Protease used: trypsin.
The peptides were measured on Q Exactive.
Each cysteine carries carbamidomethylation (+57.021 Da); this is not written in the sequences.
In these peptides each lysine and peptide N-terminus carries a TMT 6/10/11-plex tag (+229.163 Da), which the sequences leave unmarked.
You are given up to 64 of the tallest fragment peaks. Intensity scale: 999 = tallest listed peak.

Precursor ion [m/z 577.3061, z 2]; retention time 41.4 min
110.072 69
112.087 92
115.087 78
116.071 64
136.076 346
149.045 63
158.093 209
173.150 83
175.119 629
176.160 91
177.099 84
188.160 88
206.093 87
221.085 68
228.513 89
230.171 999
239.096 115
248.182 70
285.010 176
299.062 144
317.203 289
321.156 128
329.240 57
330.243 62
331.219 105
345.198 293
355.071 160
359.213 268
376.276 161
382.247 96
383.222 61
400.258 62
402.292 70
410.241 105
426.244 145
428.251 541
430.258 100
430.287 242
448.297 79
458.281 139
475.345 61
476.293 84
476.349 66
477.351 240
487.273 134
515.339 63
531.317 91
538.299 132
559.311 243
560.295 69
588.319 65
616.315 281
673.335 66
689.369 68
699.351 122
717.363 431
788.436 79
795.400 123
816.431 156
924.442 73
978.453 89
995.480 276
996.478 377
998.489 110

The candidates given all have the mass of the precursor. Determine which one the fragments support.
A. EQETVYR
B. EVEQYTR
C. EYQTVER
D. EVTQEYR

EQETVYR, listed as A.

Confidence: 98%
Peak annotations:
175.119  y1
538.299  y4
795.400  y6
359.213  b1
487.273  b2
616.315  b3
717.363  b4
816.431  b5
158.093  y1-17
321.156  y2-17
699.351  b4-18
331.219  a1
588.319  a3
689.369  a4
788.436  a5
112.087  Imm-R-17
136.076  Imm-Y
230.171  tag ion